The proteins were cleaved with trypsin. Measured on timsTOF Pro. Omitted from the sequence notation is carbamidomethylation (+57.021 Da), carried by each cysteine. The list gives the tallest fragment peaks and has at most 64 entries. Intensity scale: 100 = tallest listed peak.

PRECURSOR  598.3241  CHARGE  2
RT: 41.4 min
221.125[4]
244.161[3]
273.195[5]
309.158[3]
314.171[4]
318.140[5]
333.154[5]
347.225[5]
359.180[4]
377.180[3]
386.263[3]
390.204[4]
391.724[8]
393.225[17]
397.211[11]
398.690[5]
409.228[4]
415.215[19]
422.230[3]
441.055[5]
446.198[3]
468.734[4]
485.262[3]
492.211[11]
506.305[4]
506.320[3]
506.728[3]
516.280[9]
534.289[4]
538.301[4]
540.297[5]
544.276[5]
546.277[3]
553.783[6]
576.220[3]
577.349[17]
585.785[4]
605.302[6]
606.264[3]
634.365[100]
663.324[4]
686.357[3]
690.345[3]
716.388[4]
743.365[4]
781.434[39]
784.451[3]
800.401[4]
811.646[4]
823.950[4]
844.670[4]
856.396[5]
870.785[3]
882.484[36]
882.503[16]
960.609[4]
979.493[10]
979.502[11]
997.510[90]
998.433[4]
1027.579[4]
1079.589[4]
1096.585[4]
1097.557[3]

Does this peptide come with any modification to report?
None to report.

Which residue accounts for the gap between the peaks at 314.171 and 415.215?
Gap: 101.044 | Match: threonine (T) | Residue mass: 101.048

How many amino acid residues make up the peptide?
Peptide length = 11 residues.

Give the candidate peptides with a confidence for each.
{"VVDTFGALFAR": "near certain"}

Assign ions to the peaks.
314.171 b3
377.180 internal-TFGA
393.225 y3
397.211 b4-H2O
415.215 b4
506.305 y4
544.276 b5-H2O
577.349 y5
634.365 y6
690.345 b7
781.434 y7
882.484 y8
979.502 y9-H2O
997.510 y9
1096.585 y10

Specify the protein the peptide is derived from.
Zinc metallohydrolase, glyoxalase II family (CCNA_00399, A0A0H3C3I8), residues 309 to 319.

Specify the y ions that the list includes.
y3, y4, y5, y6, y7, y8, y9 and y10.

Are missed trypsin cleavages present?
No site was missed.

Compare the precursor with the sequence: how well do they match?
Computed m/z 598.3271, giving -5.1 ppm error.